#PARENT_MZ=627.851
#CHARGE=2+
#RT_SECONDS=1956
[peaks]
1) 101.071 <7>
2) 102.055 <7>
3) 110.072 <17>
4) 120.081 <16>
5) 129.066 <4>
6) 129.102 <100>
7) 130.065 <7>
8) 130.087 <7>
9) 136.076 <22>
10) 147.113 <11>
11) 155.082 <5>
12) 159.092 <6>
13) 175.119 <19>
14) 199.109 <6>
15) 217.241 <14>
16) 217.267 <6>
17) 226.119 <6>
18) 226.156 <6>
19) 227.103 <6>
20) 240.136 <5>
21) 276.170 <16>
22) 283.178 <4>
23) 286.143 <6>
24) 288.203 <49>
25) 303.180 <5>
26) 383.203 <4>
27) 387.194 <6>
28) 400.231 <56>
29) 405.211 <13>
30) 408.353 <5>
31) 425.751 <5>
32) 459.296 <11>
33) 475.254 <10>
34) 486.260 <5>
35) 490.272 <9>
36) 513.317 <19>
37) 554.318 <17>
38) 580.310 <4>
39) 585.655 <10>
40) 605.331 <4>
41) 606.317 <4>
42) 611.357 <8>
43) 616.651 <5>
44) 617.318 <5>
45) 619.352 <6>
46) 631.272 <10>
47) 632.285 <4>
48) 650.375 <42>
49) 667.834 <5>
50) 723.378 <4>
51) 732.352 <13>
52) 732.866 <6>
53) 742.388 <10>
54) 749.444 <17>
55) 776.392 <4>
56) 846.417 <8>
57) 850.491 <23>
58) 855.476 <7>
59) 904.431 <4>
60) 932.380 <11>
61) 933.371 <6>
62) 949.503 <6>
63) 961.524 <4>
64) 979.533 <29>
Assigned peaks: 175.119: y1 | 303.180: y3 | 400.231: y4 | 513.317: y5 | 650.375: y6 | 749.444: y7 | 850.491: y8 | 425.751: y8²⁺ | 979.533: y9 | 490.272: y9²⁺ | 554.318: y10²⁺ | 276.170: b2 | 405.211: b3 | 605.331: b5 | 742.388: b6 | 855.476: b7 | 383.203: y4-NH3 | 961.524: y9-H2O | 101.071: internal GA-CO | 129.066: internal GA | 155.082: internal PG | 226.119: internal PGA | 102.055: Imm-E | 110.072: Imm-H | 120.081: Imm-F
Suggested sequence: FKETVHIPGAR
Est. probability: 99%
Other candidates: -
Modifications: none | Molecular formula: C57H91N17O15 | Matched intensity: 47% | Backbone bonds with an ion: 9 of 10 | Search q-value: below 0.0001 | Precursor neutral mass: 1253.687 Da | Residues the ladder does not order: G9-A10

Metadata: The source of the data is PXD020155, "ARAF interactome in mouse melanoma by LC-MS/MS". Sample source (organism): Mus musculus. The digesting enzyme was trypsin. Instrument: Q Exactive HF-X, HCD.